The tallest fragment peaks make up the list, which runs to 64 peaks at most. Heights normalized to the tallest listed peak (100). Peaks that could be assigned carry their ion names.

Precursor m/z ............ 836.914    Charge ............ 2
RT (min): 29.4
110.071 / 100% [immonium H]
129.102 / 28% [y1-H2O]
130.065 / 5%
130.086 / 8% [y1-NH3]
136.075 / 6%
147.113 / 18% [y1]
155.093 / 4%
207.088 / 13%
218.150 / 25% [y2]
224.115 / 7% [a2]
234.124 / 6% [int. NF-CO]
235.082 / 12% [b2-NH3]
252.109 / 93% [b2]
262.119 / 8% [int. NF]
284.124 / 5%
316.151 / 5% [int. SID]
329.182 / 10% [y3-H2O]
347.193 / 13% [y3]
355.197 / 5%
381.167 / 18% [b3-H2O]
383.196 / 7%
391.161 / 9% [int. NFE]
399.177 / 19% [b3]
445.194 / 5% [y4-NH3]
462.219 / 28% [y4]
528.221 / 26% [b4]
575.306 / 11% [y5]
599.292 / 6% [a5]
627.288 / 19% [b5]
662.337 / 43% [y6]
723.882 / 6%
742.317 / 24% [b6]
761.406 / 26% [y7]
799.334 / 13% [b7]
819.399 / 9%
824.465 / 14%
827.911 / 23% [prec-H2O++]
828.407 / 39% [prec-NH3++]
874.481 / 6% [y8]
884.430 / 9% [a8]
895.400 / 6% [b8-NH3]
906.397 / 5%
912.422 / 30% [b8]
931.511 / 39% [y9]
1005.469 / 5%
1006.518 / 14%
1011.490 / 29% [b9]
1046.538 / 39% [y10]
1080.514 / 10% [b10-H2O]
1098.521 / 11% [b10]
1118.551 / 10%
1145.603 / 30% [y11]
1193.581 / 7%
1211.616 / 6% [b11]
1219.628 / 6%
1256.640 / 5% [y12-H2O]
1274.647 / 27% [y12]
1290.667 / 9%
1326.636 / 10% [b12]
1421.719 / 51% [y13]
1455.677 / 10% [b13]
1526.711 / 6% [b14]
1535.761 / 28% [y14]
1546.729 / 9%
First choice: HNFEVDGIVSIDEAK
Probability correct: 99%
Modified residues: none; Molecular formula: C73H113N19O26; Calculated mass: 1671.8104 Da; Share of listed intensity explained: 88%; Bonds covered: 14 of 14; Protein: Dipeptidyl-peptidase IV (Celly_3275, F0RF75); Precursor neutral mass: 1671.813 Da

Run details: Organisms in this study: Cellulophaga lytica and Pseudosulfitobacter pseudonitzschiae. The sample: material: cells from agar colonies; medium: RMAR agar (1.2% agar). The proteins had been digested by trypsin. The instrument in this experiment was Orbitrap Exploris 480; ions were fragmented by HCD.